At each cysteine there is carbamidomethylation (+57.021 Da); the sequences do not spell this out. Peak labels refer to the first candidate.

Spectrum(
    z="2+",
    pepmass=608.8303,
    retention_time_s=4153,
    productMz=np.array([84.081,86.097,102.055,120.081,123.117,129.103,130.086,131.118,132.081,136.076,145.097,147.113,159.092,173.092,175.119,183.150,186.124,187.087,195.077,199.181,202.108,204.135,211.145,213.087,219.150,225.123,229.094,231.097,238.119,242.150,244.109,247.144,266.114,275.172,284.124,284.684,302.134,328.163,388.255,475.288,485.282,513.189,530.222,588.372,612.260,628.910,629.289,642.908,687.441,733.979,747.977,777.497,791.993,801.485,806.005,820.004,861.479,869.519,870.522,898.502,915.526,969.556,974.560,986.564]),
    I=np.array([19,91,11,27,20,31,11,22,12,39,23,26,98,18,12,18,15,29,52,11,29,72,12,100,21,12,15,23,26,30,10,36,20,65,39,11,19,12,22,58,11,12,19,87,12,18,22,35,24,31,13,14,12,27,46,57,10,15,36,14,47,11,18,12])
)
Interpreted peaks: b2-H2O = 213.087 | L/I immonium = 86.097 | y6 = 588.372 | y2 = 204.135 | y3 = 275.172 | y5 = 475.288 | y9 = 915.526 | b3-H2O = 284.124 | y1-H2O = 129.103 | LAG internal = 242.150 | y8 = 801.485 | y1 = 147.113 | y7 = 687.441 | b2 = 231.097 | TA-CO internal = 145.097 | y4 = 388.255 | b6 = 629.289 | K-NH3 immonium = 84.081 | b3 = 302.134 | b5 = 530.222 | TA internal = 173.092 | NN internal = 229.094 | y2-H2O = 186.124 | y9-NH3 = 898.502 | b6-NH3 = 612.260 | NNV internal = 328.163 | y10 = 986.564 | b5-NH3 = 513.189 | a1 = 102.055 | y1-NH3 = 130.086
Ranked matches:
1. (ac)-STANNVLSLAGK (almost certain, 99%)
PTMs: acetylation on the N-terminus
Chemical formula: C51H89N15O19
Monoisotopic mass: 1215.6459 Da
Protein's organism: Ectocarpus siliculosus

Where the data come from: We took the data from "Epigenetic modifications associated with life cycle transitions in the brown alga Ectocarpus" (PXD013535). The specimen is from Ectocarpus siliculosus. The peptides come from proteins digested with trypsin. Tandem mass spectra were obtained on Q Exactive HF-X by means of HCD fragmentation.